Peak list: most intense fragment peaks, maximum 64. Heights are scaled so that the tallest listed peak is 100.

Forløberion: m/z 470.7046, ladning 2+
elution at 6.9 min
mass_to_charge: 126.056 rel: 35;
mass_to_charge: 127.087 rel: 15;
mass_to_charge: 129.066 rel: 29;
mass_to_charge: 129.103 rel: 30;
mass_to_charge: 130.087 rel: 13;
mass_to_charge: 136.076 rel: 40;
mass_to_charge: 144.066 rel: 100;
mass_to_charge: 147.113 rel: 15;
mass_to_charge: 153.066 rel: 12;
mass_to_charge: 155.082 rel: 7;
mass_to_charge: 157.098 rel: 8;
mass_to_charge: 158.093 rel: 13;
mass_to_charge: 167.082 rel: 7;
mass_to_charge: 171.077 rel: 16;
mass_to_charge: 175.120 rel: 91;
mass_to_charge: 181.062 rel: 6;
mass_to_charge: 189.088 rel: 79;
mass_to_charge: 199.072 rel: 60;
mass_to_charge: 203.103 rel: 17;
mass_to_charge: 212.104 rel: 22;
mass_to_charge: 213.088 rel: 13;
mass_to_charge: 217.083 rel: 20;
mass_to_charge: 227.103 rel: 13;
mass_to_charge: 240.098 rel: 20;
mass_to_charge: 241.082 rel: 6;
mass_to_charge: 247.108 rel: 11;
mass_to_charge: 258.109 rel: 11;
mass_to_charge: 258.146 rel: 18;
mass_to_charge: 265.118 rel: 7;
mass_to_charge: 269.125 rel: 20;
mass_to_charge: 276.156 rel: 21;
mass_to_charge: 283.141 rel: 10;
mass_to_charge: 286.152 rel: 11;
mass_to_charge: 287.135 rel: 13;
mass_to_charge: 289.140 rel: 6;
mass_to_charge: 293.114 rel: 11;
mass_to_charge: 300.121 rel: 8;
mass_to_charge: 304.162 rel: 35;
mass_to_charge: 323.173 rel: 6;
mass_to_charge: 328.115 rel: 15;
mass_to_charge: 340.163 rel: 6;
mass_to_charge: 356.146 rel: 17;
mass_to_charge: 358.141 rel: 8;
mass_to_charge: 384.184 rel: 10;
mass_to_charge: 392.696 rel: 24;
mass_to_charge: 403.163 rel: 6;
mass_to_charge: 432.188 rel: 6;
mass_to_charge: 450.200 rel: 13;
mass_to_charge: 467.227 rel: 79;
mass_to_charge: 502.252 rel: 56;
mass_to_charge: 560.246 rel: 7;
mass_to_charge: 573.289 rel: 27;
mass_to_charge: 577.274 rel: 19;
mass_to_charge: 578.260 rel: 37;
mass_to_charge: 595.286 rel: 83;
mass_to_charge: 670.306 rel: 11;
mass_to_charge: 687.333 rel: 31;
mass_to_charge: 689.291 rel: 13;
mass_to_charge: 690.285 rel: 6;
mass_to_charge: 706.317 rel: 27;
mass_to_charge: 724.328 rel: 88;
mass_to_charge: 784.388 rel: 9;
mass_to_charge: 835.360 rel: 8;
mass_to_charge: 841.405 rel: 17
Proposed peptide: DTEQYER
Chance of being right: 0.99
PTMs: none | Formula: C38H57N11O17 | Theoretical neutral mass: 939.3934 Da | Precursor mass error: +1.3 ppm | Explained intensity: 52% | Bonds covered: 5 of 6 | Protein match: Periodic tryptophan protein 1 homolog (PWP1, Q13610) | Protein positions: 134-140 | Measured neutral mass: 939.395 Da
Matched peaks:
ion	m/z
y1	175.120
y2	304.162
y3	467.227
y4	595.286
y5	724.328
b2	217.083
y1-17	158.093
y2-18	286.152
y2-17	287.135
y3-17	450.200
y4-18	577.274
y4-17	578.260
y4-18^2+	289.140
y5-18	706.317
b2-18	199.072
b3-18	328.115
a2	189.088
int(EQ-18)	240.098
int(EQ)	258.109
int(YE-28)	265.118
int(YE)	293.114
Y immonium	136.076

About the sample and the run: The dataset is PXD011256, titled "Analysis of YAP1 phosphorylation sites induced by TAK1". The sample comes from Homo sapiens. Conditions of this sample: strain: HEK293T; material: cells; genotype: Flag-YAP with HA-TAK1 kinase-dead overexpression; extract: anti-Flag immunoprecipitate (YAP). Protease used: trypsin. Instrument used: LTQ Orbitrap Elite. Fragmentation used: HCD.